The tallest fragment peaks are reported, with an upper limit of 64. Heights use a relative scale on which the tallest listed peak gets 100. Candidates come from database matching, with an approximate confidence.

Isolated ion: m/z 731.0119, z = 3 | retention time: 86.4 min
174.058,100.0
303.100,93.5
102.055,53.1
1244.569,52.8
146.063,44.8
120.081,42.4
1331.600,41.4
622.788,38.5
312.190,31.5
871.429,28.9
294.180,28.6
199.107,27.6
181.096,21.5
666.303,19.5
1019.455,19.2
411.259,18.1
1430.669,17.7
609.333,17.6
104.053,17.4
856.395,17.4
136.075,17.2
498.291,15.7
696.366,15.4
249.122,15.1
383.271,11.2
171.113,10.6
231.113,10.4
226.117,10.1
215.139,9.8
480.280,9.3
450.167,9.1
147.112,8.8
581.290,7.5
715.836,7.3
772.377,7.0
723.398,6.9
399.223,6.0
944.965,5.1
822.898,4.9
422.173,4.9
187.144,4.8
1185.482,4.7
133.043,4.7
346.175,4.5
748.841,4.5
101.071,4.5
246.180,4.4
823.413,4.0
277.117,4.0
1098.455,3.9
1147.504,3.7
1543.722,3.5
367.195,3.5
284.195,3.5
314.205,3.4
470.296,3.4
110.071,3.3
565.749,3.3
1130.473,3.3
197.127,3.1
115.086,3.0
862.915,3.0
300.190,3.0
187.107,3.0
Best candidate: (+42.01)-MEFPTIVSPQYC(+57.02)SPEHVK, probability 99%
Mods: acetylation on the N-terminus and carbamidomethylation on C12
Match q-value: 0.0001
Source protein: Tubby C-terminal domain-containing protein (AXG93_3040s1160, A0A176VZR2)
Location: 1-18
Measured neutral mass: 2190.014 Da
Residues the ladder does not order: P9-Q10, P14-H16
Ions assigned:
174.058,100.0 = b1
303.100,93.5 = b2
102.055,53.1 = imm. E
1244.569,52.8 = y10
146.063,44.8 = a1
120.081,42.4 = imm. F
1331.600,41.4 = y11
622.788,38.5 = y10++
312.190,31.5 = int(PTI)
871.429,28.9 = y15++
294.180,28.6 = int(PTI-H2O)
199.107,27.6 = int(PT)
181.096,21.5 = int(PT-H2O)
666.303,19.5 = y11++
1019.455,19.2 = y8
411.259,18.1 = int(PTIV)
1430.669,17.7 = y12
609.333,17.6 = y5
104.053,17.4 = imm. M
856.395,17.4 = y7
136.075,17.2 = imm. Y
498.291,15.7 = int(PTIVS)
696.366,15.4 = y6
249.122,15.1 = int(EF-CO)
383.271,11.2 = unassigned
171.113,10.6 = int(PT-CO)
231.113,10.4 = unassigned
226.117,10.1 = int(PQ)
215.139,9.8 = int(TI)
480.280,9.3 = unassigned
450.167,9.1 = b3
147.112,8.8 = y1
581.290,7.5 = y15+++
715.836,7.3 = y12++
772.377,7.0 = y13++
723.398,6.9 = unassigned
399.223,6.0 = unassigned
944.965,5.1 = y16++
822.898,4.9 = y14++
422.173,4.9 = a3
187.144,4.8 = int(TI-CO)
1185.482,4.7 = unassigned
133.043,4.7 = imm. C(cam)
346.175,4.5 = int(FPT)
748.841,4.5 = unassigned
101.071,4.5 = imm. Q
246.180,4.4 = y2
823.413,4.0 = unassigned
277.117,4.0 = int(EF)
1098.455,3.9 = unassigned
1147.504,3.7 = unassigned
1543.722,3.5 = unassigned
367.195,3.5 = unassigned
284.195,3.5 = unassigned
314.205,3.4 = int(TIV)
470.296,3.4 = unassigned
110.071,3.3 = imm. H
565.749,3.3 = y9-NH3++
1130.473,3.3 = unassigned
197.127,3.1 = int(TI-H2O)
115.086,3.0 = unassigned
862.915,3.0 = y15-NH3++
300.190,3.0 = int(IVS)
187.107,3.0 = int(VS)

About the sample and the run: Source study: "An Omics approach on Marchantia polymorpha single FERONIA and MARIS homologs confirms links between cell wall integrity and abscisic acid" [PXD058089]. This one is from Marchantia polymorpha. Recorded for this sample: run type: fraction series; material: thallus with rhizoids; pooled conditions: Tak-1, Tak-2, Mpfer-1, Mpmri-1; extract: strong cation exchange fractionation; fraction: SCX fraction 6. Protease: trypsin. The instrument in this experiment was Q Exactive Plus; ions were fragmented by HCD.